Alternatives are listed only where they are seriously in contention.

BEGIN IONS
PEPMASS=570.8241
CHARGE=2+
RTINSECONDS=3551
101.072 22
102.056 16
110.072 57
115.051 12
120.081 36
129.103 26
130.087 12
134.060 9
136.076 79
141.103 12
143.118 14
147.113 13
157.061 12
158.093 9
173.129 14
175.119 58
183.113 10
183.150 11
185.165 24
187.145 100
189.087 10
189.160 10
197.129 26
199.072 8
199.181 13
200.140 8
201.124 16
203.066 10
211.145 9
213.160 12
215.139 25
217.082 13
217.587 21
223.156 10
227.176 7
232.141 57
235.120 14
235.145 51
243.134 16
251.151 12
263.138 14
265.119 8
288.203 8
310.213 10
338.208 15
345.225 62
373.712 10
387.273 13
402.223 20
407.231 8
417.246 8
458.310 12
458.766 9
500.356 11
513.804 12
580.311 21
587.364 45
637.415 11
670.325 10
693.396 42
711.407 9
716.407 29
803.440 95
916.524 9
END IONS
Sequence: [Gln->pyro-Glu]-QIISEK[GG]LGR (confidence 99%)
Modified residues: cyclisation to pyroglutamate on the N-terminus and a diglycine remnant of ubiquitin on K6
Molecular formula: C49H85N15O16
Calculated mass: 1139.6299 Da
Backbone bonds with an ion: 7 of 8
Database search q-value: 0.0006
Species: Homo sapiens
Precursor neutral mass: 1139.634 Da
Residues the ladder does not order: Q1-I2
Assigned peaks: 101.072 is imm(Q) | 102.056 is imm(E) | 158.093 is y1-17 | 175.119 is y1 | 197.129 is a2 | 232.141 is y2 | 310.213 is a3 | 338.208 is b3 | 345.225 is y3 | 402.223 is y6^2 | 407.231 is b4-18 | 458.766 is y7^2 | 587.364 is y4 | 716.407 is y5 | 803.440 is y6 | 916.524 is y7

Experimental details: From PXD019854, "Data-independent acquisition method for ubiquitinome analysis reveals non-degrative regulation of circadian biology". Organism of origin: Homo sapiens. Lysis in SDC buffer, reduction/alkylation, trypsin/LysC digestion; basic reversed-phase fractionation into 96 fractions concatenated into pools; K-ε-GG antibody diGly enrichment; nanoLC (50 cm C18) on Q Exactive HF-X, DDA Top12 HCD for library. Conditions of this sample: strain: U2OS; material: cells; treatment: MG132 (proteasome inhibitor); dose: 10 µM; time: 4 h; medium: DMEM with 10% fetal bovine serum; extract: diGly (K-ε-GG) antibody enrichment; fraction: pool P2. Peptides were generated by digestion with trypsin. For these spectra the fragmentation method was HCD.